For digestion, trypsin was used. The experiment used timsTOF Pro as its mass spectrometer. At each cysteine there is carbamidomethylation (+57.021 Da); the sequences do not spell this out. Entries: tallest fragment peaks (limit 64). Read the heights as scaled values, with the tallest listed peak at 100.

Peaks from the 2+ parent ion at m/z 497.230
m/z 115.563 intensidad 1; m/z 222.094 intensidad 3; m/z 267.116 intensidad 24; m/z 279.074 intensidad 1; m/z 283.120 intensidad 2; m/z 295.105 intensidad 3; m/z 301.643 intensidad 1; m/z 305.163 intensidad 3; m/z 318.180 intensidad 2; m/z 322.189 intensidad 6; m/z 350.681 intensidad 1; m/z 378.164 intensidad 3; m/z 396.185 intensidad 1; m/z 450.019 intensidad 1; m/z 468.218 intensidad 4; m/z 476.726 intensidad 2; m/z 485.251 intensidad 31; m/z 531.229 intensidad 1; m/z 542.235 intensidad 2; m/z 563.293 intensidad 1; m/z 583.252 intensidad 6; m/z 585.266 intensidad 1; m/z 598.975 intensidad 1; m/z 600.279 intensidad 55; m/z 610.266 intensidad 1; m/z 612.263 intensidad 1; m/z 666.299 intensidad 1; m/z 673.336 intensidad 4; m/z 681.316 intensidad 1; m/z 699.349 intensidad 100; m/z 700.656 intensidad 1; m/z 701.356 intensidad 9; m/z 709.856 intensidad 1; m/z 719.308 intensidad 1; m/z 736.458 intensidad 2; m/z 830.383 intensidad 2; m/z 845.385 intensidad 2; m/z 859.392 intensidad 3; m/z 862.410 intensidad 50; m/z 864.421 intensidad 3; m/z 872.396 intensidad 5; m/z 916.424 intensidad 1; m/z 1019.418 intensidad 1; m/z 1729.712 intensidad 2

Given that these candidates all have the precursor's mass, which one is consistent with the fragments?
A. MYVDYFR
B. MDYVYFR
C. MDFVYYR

MYVDYFR, labeled A. Matching the b and y ions to the spectrum gives 5 for A, 3 for B and 1 for C.

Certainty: 0.99
Peak labels: 267.12 = a2; 305.16 = y2-NH3; 322.19 = y2; 378.16 = internal-YVD; 485.25 = y3; 583.25 = y4-NH3; 600.28 = y4; 699.35 = y5; 845.39 = y6-NH3; 862.41 = y6